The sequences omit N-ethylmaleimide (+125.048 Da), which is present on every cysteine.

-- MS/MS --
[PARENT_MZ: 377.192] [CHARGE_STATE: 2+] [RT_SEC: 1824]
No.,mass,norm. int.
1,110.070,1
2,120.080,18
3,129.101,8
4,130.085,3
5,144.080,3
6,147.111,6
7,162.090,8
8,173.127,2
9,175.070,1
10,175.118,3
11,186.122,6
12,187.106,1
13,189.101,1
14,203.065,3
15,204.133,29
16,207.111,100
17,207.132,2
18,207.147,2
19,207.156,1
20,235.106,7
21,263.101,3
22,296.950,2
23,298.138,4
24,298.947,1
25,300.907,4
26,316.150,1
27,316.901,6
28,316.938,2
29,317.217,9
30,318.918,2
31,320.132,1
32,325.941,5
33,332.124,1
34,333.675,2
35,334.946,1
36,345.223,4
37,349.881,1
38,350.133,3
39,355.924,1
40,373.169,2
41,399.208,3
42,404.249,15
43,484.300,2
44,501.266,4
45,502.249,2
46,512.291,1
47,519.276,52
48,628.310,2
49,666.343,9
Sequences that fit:
  SFDSLGK (99%)
Monoisotopic mass: 752.3705 Da; Explained intensity: 83%; Bond coverage: 6 of 6; Residues the ladder does not order: none
Fragment annotation: [(147.111, "y(1)"), (204.133, "y(2)"), (317.217, "y(3)"), (404.249, "y(4)"), (519.276, "y(5)"), (666.343, "y(6)"), (333.675, "y(6)²⁺"), (235.106, "b(2)"), (350.133, "b(3)"), (129.101, "y(1)-H2O"), (130.085, "y(1)-NH3"), (186.122, "y(2)-H2O"), (187.106, "y(2)-NH3"), (501.266, "y(5)-H2O"), (502.249, "y(5)-NH3"), (332.124, "b(3)-H2O"), (207.111, "a(2)"), (175.070, "internal-DS-CO"), (203.065, "internal-DS"), (263.101, "internal-FD"), (298.138, "internal-DSL-H2O"), (316.150, "internal-DSL"), (373.169, "internal-DSLG"), (120.080, "F immonium")]

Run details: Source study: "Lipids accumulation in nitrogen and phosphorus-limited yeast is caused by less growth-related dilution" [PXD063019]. The study's record names Yarrowia lipolytica and Rhodotorula toruloides. Experimental condition: strain: IFO0880; material: cells; method: label-free data-dependent acquisition, Orbitrap Fusion Lumos. Digest: trypsin. For these spectra the fragmentation method was HCD.